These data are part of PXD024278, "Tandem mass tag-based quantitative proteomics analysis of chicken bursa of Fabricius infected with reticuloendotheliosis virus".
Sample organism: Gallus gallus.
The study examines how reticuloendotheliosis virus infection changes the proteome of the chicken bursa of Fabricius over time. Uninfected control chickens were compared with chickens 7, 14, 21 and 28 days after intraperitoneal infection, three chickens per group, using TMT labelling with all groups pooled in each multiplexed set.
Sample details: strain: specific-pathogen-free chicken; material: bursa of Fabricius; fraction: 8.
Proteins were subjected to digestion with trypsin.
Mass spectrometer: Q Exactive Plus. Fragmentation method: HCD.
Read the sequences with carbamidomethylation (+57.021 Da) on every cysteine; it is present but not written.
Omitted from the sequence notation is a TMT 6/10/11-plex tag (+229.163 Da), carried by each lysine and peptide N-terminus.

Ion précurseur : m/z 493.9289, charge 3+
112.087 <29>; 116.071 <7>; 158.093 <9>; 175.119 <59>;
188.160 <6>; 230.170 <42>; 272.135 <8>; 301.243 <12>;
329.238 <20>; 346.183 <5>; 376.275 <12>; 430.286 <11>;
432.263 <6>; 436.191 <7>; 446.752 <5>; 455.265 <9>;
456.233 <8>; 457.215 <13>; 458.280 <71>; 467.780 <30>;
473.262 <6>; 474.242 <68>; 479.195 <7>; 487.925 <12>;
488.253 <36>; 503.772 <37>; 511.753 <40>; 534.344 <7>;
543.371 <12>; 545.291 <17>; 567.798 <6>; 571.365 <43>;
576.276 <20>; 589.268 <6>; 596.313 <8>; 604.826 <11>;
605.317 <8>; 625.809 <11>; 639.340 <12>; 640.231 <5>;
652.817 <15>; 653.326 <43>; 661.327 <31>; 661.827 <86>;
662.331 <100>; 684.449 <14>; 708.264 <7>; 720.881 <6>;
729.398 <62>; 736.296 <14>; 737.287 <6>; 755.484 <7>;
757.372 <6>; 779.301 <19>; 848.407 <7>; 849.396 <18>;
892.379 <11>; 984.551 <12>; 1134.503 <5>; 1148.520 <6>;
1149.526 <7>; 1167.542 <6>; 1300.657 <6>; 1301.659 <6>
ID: VEIIANDQGNR with a sodium ion in place of a proton (+21.982 Da); the site is not settled (very likely)
Peak annotations:
imm R-NH3 112.09
y1-NH3 158.09
y1 175.12
cleaved tag 230.17
y2-NH3 272.14
a1 301.24
b1 329.24
y3 346.18
a2 430.29
y4-H2O 456.23
y4-NH3 457.22
b2 458.28
y4 474.24
p-H2O+++ 487.93
p-NH3+++ 488.25
y9++ 511.75
a3 543.37
b3 571.37
y10++ 576.28
b4 684.45
y6-NH3 708.26
b5 755.48
y7-NH3 779.30